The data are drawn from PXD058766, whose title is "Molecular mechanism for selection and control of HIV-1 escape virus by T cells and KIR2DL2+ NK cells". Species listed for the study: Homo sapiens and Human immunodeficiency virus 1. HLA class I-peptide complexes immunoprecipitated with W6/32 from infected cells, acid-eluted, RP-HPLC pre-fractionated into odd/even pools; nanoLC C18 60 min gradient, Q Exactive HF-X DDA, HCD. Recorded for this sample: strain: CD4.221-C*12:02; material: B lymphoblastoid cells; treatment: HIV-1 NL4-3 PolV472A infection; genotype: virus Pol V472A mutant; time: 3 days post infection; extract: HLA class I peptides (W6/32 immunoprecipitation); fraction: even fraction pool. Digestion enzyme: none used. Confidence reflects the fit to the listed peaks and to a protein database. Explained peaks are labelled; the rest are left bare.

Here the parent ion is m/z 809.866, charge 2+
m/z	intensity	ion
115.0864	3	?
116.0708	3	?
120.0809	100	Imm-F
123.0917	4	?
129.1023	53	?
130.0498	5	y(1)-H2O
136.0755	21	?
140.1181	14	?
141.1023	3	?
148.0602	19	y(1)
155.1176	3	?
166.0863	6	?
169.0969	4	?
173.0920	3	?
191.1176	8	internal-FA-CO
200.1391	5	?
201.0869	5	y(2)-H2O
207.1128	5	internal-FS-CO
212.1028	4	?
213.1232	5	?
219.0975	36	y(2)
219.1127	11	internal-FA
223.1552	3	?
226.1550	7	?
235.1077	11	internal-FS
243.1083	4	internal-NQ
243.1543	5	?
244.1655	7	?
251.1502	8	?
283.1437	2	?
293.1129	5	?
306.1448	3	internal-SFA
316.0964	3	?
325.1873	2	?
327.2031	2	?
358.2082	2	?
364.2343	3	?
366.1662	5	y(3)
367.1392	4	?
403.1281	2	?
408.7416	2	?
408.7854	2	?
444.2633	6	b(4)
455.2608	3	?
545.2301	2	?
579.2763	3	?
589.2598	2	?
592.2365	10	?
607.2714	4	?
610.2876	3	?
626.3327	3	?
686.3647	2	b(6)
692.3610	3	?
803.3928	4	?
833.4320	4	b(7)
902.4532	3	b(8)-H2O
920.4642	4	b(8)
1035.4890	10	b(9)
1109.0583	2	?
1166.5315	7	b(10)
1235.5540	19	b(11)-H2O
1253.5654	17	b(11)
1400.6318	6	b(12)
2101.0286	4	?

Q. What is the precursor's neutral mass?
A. That works out to 1617.717 Da: (m/z − 1.00728) × 2.

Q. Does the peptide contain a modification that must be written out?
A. No, none.

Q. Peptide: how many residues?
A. 14 residues long.

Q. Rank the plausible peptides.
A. KMALNQFSDMSFAE 0.99

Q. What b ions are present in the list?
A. b4, b6, b7, b8, b9, b10, b11 and b12.

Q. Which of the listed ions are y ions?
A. y1, y2 and y3.